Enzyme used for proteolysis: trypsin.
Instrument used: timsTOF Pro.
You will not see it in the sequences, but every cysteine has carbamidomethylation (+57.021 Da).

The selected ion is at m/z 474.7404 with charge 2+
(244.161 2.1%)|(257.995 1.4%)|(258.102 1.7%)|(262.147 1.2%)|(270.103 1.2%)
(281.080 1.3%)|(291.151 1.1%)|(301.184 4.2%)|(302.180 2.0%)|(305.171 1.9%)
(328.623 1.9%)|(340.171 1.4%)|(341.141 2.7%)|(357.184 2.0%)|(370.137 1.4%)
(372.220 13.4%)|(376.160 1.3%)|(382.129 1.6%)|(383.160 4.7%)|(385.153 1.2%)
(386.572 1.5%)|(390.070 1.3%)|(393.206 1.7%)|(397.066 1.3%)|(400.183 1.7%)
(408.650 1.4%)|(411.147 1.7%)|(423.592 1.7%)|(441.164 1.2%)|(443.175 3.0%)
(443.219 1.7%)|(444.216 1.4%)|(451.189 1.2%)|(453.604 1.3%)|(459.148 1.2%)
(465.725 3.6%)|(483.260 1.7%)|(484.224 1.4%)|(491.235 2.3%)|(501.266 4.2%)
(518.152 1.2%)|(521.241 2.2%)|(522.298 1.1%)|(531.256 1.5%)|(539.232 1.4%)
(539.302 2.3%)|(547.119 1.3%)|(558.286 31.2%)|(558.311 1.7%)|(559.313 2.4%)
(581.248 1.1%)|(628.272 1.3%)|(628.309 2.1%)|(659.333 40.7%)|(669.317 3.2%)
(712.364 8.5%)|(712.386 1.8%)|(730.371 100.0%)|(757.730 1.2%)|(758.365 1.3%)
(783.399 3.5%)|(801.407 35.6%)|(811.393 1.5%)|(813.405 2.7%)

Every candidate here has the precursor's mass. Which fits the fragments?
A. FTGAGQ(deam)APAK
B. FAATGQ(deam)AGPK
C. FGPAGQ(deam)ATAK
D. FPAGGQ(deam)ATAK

B, FAATGQ(deam)AGPK. Match counts for b and y ions: 1 for A, 8 for B, 1 for C and 1 for D.

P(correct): 0.99
Marked peaks: {"244.161": "y2", "301.184": "y3", "372.220": "y4", "501.266": "y5", "558.286": "y6", "659.333": "y7", "730.371": "y8", "801.407": "y9", "712.364": "y8-H2O", "783.399": "y9-H2O"}